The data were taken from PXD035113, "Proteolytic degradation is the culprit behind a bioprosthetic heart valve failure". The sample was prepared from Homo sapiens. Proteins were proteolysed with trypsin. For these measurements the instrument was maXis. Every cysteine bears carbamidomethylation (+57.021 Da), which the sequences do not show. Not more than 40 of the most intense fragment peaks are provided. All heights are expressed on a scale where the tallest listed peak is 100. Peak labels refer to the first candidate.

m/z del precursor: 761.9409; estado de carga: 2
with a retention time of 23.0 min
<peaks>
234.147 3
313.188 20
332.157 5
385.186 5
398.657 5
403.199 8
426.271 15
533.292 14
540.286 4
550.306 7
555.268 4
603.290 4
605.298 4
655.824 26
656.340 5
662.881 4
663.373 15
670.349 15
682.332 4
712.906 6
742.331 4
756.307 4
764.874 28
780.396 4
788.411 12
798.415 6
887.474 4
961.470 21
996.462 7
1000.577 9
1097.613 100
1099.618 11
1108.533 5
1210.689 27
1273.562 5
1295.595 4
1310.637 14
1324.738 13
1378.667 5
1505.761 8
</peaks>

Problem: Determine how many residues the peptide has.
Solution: The peptide has 13 residues.

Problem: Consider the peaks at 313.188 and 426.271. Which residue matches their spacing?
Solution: Observed 113.083, residue mass 113.084, matched to leucine or isoleucine (L/I).

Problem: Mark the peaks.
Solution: 788.411 (y6); 887.474 (y7 +V); 1000.577 (y8 +I); 1097.613 (y9 +P); 1210.689 (y10 +L); 1324.738 (y11 +N); 662.881 (y11^2+); 313.188 (b3 +VVN); 426.271 (b4 +L)

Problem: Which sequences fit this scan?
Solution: VVNLPIVERPVCK
Confidence: 0.90
Lower-ranked matches: VVNLPLVERPVCK 0.05

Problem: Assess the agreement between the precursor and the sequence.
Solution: That is an error of -1.9 ppm, since the calculated m/z is 761.9423.

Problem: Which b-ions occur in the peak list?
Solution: b3 and b4.